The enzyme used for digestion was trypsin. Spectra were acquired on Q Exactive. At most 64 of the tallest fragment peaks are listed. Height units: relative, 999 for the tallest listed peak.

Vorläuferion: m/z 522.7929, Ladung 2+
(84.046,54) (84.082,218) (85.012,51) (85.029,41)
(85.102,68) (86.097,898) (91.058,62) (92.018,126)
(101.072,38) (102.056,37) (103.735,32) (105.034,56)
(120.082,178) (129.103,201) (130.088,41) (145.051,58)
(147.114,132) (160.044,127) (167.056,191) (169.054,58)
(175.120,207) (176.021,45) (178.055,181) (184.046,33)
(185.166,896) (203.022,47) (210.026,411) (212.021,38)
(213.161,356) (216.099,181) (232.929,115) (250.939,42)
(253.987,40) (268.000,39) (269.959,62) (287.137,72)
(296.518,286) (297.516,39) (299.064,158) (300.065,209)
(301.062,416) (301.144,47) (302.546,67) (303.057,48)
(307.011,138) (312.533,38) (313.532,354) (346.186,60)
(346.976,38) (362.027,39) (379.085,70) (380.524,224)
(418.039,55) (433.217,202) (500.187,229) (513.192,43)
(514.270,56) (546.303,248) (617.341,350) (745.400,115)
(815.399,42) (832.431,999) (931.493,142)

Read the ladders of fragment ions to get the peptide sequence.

Precursor neutral mass is 1043.571 Da (m/z 522.7929, charge state 2+).

y series, reading in from the C-terminus, initial value water plus a proton (19.018):
y1 175.120: +156.102 = R
y3 346.186: +171.066 = a gap, perhaps G + N
y4 433.217: +87.031 = S
y5 546.303: +113.086 = L/I
y6 617.341: +71.038 = A
y7 745.400: +128.059 = Q
y8 832.431: +87.031 = S
y9 931.493: +99.062 = V
Beyond the last y ion, up to the whole peptide (MH+): 113.09 = L/I

Combined: LVSQALS(171.066 Da)R. These steps give only the mass of each gap. L = Leu or Ile.

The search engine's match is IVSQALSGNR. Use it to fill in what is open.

171.066 Da is GN, whose residues add up to 171.064.
Whole peptide: calculated 1043.572 Da, measured 1043.571.

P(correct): 99%
Assigned peaks: 84.046 [imm(Q-NH3)] | 86.097 [imm(L/I)] | 101.072 [imm(Q)] | 175.120 [y1+] | 185.166 [a2+] | 213.161 [b2+] | 216.099 [SQ internal] | 287.137 [SQA internal] | 346.186 [y3+] | 433.217 [y4+] | 546.303 [y5+] | 617.341 [y6+] | 745.400 [y7+] | 815.399 [y8-NH3+] | 832.431 [y8+] | 931.493 [y9+]